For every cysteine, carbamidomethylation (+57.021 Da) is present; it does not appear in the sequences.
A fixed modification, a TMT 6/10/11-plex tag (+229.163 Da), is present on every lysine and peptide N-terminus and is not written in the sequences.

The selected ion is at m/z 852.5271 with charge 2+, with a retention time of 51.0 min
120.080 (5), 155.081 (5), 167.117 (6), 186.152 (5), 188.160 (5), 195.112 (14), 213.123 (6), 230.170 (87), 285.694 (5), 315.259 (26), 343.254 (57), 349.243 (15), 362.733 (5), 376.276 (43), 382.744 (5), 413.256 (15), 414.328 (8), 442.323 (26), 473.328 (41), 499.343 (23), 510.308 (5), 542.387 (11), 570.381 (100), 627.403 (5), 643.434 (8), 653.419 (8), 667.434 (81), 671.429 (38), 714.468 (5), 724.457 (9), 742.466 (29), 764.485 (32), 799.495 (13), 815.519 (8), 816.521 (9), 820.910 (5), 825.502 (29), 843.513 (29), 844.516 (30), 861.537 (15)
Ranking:
1. LVGATATPPPPPK [high, 99%]
PTMs: only the fixed ones
Elemental formula: C74[13C]8H136N16[15N]2O20
Matched intensity: 88%
Bond coverage: 11 of 12
Measured neutral mass: 1703.040 Da
Order not fixed by the main ion series: none
Peak annotations:
120.080 5 ?
155.081 5 ?
167.117 6 internal PP-CO
186.152 5 ?
188.160 5 ?
195.112 14 internal PP
213.123 6 ?
230.170 87 intact tag
285.694 5 ?
315.259 26 a1
343.254 57 b1
349.243 15 ?
362.733 5 ?
376.276 43 y1
382.744 5 ?
413.256 15 ?
414.328 8 a2
442.323 26 b2
473.328 41 y2
499.343 23 b3
510.308 5 ?
542.387 11 a4
570.381 100 b4
627.403 5 ?
643.434 8 a5
653.419 8 b5-H2O
667.434 81 y4
671.429 38 b5
714.468 5 a6
724.457 9 b6-H2O
742.466 29 b6
764.485 32 y5
799.495 13 ?
815.519 8 a7
816.521 9 ?
820.910 5 ?
825.502 29 b7-H2O
843.513 29 b7
844.516 30 y6-NH3
861.537 15 y6

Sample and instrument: The study covers Homo sapiens and Mus musculus. The sample: method: TMT isobaric labelling, high pH reversed-phase fractionation, nanoLC-MS/MS DDA; fraction: fraction 3. The proteins had been digested by trypsin. How were the ions fragmented? By HCD.